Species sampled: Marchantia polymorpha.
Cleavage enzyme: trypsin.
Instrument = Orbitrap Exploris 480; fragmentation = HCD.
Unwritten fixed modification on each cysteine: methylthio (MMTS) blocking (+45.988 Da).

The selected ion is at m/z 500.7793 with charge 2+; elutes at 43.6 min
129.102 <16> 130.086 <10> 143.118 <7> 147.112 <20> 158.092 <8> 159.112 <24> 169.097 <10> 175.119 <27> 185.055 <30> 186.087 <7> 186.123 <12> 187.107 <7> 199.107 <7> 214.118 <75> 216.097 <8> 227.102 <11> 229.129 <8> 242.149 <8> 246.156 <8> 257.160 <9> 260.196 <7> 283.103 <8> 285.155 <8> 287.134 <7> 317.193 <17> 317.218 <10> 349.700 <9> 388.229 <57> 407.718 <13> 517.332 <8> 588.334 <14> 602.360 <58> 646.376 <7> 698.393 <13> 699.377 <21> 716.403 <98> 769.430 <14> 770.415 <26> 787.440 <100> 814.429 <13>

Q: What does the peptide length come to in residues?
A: 11 residues in total.

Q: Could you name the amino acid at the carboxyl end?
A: Arginine, i.e. R.

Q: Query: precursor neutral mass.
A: Neutral mass: 999.544 Da; formula: (m/z − 1.00728) × 2.

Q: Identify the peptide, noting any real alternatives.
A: GGVANTLAAAR (confidence 99%)

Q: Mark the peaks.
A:
m/z 787.440: y8
m/z 716.403: y7
m/z 214.118: b3
m/z 602.360: y6
m/z 388.229: y4
m/z 175.119: y1
m/z 770.415: y8-17
m/z 699.377: y7-17
m/z 317.193: y3
m/z 769.430: y8-18
m/z 698.393: y7-18
m/z 186.123: a3
m/z 257.160: a4
m/z 349.700: y7-18^2
m/z 246.156: y2
m/z 285.155: b4
m/z 158.092: y1-17
m/z 216.097: internal NT
m/z 229.129: y2-17
m/z 186.087: internal AN
m/z 287.134: internal ANT

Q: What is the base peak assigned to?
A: m/z 787.440 represents y8, namely the last 8 residues (ANTLAAAR), charge 1+.

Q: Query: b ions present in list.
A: b3 and b4.